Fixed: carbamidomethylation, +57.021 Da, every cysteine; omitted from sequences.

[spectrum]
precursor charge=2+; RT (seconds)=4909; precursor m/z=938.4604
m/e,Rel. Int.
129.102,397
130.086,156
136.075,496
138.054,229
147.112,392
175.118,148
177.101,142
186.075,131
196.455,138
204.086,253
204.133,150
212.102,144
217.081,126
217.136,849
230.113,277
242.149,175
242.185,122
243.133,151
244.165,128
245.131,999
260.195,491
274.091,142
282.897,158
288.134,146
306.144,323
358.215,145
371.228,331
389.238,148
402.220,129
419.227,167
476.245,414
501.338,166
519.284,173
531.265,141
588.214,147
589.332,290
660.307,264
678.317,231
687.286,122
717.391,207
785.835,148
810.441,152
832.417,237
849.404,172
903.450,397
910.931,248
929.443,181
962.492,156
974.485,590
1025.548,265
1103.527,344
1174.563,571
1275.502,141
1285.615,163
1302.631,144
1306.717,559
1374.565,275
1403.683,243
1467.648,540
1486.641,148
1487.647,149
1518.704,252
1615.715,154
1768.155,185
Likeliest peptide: MLIDTQAEAADQLGTNGK (prob. 99%)
Modified residues: none
Calculated mass: 1874.9044 Da
Matched intensity: 49%
Bonds covered: 15 of 17
Protein: Rap1 GTPase-GDP dissociation stimulator 1 (RAP1GDS1, A0A671UIR1)
Protein positions: 428-445
Taxon: Sparus aurata
Neutral mass: 1874.906 Da
Order taken from the database: M1-L2, T15-N16
Peak assignments: 129.102 [y1-H2O+], 130.086 [y1-NH3+], 147.112 [y1+], 204.133 [y2+], 212.102 [internal TQ-H2O], 217.081 [internal DT], 217.136 [a2+], 230.113 [internal TQ], 242.149 [internal QL], 245.131 [b2+], 358.215 [b3+], 419.227 [y4+], 476.245 [y5+], 589.332 [y6+], 717.391 [y7+], 832.417 [y8+], 903.450 [y9+], 929.443 [precursor-H2O++], 974.485 [y10+], 1103.527 [y11+], 1174.563 [y12+], 1285.615 [y13-NH3+], 1302.631 [y13+], 1403.683 [y14+], 1518.704 [y15+]

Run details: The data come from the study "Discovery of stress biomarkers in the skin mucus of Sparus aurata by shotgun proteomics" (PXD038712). Biological source: Sparus aurata. Experimental condition: material: skin mucus; treatment: hypoxia. The proteins had been digested by trypsin. Acquisition was done on Q Exactive.